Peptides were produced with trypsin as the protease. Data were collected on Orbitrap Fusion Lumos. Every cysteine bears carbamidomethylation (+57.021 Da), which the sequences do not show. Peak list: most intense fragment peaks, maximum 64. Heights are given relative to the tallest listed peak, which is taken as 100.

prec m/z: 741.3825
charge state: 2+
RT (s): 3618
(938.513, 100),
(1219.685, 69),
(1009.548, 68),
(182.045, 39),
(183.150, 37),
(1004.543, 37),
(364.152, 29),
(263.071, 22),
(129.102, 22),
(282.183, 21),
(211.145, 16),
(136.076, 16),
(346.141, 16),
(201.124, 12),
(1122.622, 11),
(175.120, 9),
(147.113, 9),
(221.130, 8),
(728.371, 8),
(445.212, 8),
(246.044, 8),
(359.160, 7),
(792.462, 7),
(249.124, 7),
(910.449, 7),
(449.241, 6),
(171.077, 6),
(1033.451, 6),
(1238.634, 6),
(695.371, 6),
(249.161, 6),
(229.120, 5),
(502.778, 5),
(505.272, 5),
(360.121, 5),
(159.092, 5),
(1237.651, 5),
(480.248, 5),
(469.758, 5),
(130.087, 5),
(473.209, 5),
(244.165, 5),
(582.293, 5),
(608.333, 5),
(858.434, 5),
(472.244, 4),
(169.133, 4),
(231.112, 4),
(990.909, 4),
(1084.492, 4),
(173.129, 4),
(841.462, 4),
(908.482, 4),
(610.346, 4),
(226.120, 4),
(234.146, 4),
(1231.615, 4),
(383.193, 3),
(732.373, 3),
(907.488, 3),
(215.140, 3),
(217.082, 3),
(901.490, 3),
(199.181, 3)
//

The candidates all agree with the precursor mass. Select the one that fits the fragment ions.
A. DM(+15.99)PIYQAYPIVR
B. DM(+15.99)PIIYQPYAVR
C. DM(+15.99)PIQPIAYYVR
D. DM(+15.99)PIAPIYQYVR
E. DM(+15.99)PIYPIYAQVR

D fits best. Looking at matched b and y ions, we get 9 for A, 9 for B, 9 for C, 13 for D and 9 for E.

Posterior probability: 0.99
Explained peaks:
175.120: y1
728.371: y5
841.462: y6
938.513: y7
469.758: y7^2
1009.548: y8
505.272: y8^2
1122.622: y9
1219.685: y10
610.346: y10^2
263.071: b2
360.121: b3
473.209: b4
480.248: b5-CH4SO
445.212: a4
732.373: prec-H2O^2
183.150: internal PI-CO
211.145: internal PI
282.183: internal PIA
136.076: imm(Y)